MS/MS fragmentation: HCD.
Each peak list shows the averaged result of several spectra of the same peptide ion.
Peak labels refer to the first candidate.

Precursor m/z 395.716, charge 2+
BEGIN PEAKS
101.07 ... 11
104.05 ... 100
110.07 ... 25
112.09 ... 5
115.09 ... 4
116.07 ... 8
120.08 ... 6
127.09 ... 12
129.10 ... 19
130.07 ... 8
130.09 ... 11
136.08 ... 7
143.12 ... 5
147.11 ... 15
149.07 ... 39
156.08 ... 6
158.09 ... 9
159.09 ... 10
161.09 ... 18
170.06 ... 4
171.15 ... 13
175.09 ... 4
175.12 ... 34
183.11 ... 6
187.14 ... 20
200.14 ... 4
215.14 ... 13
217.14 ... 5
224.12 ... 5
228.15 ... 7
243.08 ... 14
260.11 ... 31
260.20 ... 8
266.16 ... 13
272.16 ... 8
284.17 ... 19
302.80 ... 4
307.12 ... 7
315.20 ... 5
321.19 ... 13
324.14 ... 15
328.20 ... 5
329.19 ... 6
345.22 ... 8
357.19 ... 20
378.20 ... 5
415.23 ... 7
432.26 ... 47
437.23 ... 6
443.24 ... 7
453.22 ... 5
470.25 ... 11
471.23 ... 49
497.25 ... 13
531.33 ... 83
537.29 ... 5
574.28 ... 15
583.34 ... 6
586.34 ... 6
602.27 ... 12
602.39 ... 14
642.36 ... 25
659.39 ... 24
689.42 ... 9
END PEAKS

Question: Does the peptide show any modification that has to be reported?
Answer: No, none.

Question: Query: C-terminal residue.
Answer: Arginine (R).

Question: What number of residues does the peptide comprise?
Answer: Its length is 7 residues.

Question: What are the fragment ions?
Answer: 175.12 = y1, 345.22 = y3, 432.26 = y4, 531.33 = y5, 659.39 = y6, 260.11 = b2, 158.09 = y1-NH3, 328.20 = y3-NH3, 415.23 = y4-NH3, 642.36 = y6-NH3, 321.19 = y6-H2O++, 243.08 = b2-NH3, 101.07 = imm Q, 104.05 = imm M, 112.09 = imm R-NH3

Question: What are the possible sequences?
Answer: MQVSGLR 0.99

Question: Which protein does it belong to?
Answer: Cellulose biosynthesis protein BcsG (bcsG, P37659), residues 452 to 458.